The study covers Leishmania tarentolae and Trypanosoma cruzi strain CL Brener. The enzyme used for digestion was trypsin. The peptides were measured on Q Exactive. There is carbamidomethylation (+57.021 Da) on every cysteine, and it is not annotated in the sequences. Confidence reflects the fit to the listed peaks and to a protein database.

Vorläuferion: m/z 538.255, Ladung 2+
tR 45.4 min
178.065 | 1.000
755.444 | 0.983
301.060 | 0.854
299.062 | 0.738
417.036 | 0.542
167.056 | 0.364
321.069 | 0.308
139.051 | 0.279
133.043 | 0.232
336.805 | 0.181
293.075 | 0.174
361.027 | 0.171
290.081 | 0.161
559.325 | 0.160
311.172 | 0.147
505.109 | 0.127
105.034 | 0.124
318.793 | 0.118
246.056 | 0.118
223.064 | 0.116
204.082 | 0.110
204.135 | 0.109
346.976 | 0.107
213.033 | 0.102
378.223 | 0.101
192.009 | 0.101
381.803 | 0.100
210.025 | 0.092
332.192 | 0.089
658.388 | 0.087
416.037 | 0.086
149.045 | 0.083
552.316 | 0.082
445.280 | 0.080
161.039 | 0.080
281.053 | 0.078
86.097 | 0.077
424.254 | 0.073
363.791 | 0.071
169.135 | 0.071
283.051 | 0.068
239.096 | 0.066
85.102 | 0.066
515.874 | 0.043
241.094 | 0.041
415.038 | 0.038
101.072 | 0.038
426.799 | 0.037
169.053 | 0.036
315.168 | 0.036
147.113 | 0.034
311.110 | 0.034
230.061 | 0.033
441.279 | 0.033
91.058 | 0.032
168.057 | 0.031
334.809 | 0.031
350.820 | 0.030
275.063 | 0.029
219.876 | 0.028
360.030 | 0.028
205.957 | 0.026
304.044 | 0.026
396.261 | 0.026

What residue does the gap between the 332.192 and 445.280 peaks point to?
gap=113.088; residue=leucine or isoleucine (L/I); residue mass=113.084

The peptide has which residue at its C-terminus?
Lysine, K.

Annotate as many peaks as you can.
147.113 y1+ | 204.135 y2+ | 332.192 y3+ | 445.280 y4+ | 559.325 y5+ | 658.388 y6+ | 755.444 y7+ | 378.223 y7++ | 321.069 b2+ | 315.168 y3-NH3+ | 133.043 a1+ | 293.075 a2+ | 311.172 int PVN | 424.254 int PVNL | 552.316 int PVNLQ | 86.097 immonium L/I | 101.072 immonium Q

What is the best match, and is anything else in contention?
CCPVNLQGK [0.99]

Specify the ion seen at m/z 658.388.
The peak at m/z 658.388 comes from y6+, that is, the last 6 residues (VNLQGK), charge 1+.

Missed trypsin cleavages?
Missed cleavages: none.

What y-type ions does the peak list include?
y1, y2, y3, y4, y5, y6 and y7.

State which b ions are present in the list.
b2.